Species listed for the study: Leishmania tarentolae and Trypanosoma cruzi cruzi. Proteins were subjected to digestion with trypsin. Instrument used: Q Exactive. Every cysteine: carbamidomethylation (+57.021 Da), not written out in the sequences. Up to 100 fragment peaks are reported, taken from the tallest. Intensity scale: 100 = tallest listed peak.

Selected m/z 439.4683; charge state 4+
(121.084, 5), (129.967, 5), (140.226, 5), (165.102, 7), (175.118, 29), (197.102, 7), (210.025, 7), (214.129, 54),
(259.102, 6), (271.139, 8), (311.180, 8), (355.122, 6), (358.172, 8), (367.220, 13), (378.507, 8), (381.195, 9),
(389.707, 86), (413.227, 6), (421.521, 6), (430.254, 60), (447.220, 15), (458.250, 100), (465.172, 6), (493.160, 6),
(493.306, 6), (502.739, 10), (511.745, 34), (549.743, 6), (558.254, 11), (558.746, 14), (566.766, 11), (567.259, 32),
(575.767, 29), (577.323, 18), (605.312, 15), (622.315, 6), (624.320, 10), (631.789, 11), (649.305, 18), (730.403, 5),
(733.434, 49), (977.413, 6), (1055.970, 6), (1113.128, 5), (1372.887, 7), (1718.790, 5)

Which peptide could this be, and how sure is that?
RGPFFQEDHYFRR
How sure: 99%
Alternative assignments: none

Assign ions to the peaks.
175.118 y1; 197.102 b2-NH3; 214.129 b2; 311.180 b3; 381.195 y5-NH3++; 389.707 y5++; 430.254 a4; 447.220 y6++; 458.250 b4; 502.739 y7-H2O++; 511.745 y7++; 566.766 y8-H2O++; 567.259 y8-NH3++; 575.767 y8++; 577.323 a5; 605.312 b5; 624.320 y4-NH3; 649.305 y9++

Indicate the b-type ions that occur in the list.
b2, b3, b4 and b5.